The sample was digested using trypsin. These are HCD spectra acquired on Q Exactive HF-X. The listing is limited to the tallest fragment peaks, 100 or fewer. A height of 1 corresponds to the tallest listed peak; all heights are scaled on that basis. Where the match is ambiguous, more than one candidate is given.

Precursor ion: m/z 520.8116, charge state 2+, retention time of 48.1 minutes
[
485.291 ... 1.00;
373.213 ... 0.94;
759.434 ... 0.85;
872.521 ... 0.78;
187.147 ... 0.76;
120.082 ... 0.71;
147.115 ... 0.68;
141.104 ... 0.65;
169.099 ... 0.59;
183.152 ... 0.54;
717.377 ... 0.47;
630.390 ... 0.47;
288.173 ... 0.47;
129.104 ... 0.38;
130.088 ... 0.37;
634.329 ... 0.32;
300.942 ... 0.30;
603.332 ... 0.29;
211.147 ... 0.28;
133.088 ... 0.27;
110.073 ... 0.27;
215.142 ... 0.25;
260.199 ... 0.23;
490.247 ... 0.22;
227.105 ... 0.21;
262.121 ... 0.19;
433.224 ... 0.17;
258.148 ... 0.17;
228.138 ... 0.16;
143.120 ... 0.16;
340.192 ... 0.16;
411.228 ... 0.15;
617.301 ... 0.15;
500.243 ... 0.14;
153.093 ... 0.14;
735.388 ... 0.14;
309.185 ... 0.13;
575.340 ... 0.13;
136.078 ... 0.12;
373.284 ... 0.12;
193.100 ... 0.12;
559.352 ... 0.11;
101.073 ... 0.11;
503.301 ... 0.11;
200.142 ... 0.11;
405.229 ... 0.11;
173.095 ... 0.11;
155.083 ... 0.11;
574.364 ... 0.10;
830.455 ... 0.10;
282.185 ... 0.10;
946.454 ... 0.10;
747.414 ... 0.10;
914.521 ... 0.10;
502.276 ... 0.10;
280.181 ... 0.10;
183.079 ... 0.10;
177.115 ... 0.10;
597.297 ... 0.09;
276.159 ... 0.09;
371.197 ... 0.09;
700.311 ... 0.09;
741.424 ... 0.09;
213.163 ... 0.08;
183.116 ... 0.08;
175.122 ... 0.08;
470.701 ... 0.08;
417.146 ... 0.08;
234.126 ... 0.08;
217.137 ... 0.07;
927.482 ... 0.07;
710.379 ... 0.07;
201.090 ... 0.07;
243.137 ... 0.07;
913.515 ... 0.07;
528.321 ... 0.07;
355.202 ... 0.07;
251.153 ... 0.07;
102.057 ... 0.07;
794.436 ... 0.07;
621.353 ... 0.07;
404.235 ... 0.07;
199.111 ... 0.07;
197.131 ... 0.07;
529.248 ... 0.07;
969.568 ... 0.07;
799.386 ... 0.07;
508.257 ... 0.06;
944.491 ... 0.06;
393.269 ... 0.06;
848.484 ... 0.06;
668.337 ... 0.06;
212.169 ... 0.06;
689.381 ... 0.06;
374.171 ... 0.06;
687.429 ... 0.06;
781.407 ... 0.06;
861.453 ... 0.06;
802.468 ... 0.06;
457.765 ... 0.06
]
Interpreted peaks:
y1 147.115
y2 260.199
y3 373.284
y5 559.352
y5++ 280.181
y6 630.390
y7 759.434
y8 872.521
y9 969.568
y9++ 485.291
b2 169.099
b3 282.185
b4 411.228
b7 668.337
y1-H2O 129.104
y1-NH3 130.088
y7-H2O 741.424
a2 141.104
internal PLE 340.192
internal AADL 371.197
internal PLEAAD 597.297
immonium E 102.057
Likeliest peptide: APLEAADLIK (0.99)
PTMs: none; Calculated mass: 1039.5914 Da; Bond coverage: 8 of 9; Source protein: Aspartyl/glutamyl-tRNA(Asn/Gln) amidotransferase subunit C (gatC, A0AB35G1W9); Residues: 83-92